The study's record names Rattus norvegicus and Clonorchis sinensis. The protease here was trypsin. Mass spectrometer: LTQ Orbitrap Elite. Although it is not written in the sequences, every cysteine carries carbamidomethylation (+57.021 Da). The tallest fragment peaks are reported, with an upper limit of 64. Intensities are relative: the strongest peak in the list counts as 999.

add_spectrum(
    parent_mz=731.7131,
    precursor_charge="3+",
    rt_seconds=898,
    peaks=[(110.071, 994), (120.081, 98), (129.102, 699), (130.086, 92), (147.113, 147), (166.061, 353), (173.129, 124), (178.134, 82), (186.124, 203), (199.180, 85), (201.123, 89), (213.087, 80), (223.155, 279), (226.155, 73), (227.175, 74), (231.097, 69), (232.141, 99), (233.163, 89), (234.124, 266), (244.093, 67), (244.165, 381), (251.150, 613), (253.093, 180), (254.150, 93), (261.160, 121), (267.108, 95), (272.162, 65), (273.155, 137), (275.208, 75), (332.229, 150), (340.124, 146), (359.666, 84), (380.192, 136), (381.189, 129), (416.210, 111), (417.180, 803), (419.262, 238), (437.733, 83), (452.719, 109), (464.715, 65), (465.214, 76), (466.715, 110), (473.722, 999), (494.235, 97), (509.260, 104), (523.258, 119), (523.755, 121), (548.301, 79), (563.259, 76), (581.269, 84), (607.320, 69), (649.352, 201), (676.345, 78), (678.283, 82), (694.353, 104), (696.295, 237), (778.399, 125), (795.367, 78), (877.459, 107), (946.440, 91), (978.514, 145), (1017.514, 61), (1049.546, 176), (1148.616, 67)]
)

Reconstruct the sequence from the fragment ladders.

In neutral form, the 3+ precursor at m/z 731.7131 has a mass of 2192.117 Da.

From a start of water plus a proton (19.018), the y ions read from the C-terminal end:
y1 147.113: +128.095 = K
y2 275.208: +128.095 = K
y3 332.229: +57.021 = G
y4 419.262: +87.033 = S
y5 548.301: +129.039 = E
y6 649.352: +101.051 = T
y7 778.399: +129.047 = E
y8 877.459: +99.060 = V
y9 978.514: +101.055 = T
y10 1049.546: +71.032 = A
y11 1148.616: +99.070 = V
Subtracting the last y ion from MH+: 1044.51 = a gap, not read here

b series read N-terminus first; origin at a proton (1.007):
b2 251.150: +250.143 = possibly H + L/I
b3 380.192: +129.042 = E
b4 494.235: +114.043 = N
b5 607.320: +113.085 = L/I
b6 694.353: +87.033 = S
b8 946.440: +252.087 = possibly D + H

Across the two ladders, b 946.440 to the complement of y 1148.616: 99.08 = V

Result: [gap 250.143]ENLS[gap 252.087]VVATVETESGKK, incomplete where a mass is shown. Leu and Ile weigh the same, so both are written L.

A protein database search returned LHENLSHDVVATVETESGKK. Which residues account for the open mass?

LH accounts for the 250.143 gap (calc. 250.143).
HD accounts for the 252.087 gap (calc. 252.086).
The peptide's calculated mass is 2192.107 Da.

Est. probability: 99%
Identified fragments: b8²⁺ (473.722), imm H (110.071), y1-H2O (129.102), b2 (251.150), a2 (223.155), y4 (419.262), int. GK (186.124), y6 (649.352), int. HD (253.093), y10 (1049.546), y3 (332.229), y1 (147.113), int. SHD (340.124), y9 (978.514), int. SGK (273.155), b3 (380.192), y7-NH3²⁺ (381.189), y7 (778.399), int. LS-CO (173.129), b9²⁺ 13C (523.755), b9²⁺ (523.258), b7²⁺ (416.210), y8 (877.459), b6 (694.353), b4 (494.235), int. HE (267.108), int. VAT-H2O (254.150), y1-NH3 (130.086), b8 (946.440), int. LS (201.123), int. ET-H2O (213.087), y5 (548.301), b6-H2O (676.345), b8-NH3²⁺ (465.214), y2 (275.208), b5 (607.320), int. ET (231.097), y11 (1148.616), int. EN (244.093), int. VAT (272.162), b8-H2O²⁺ (464.715)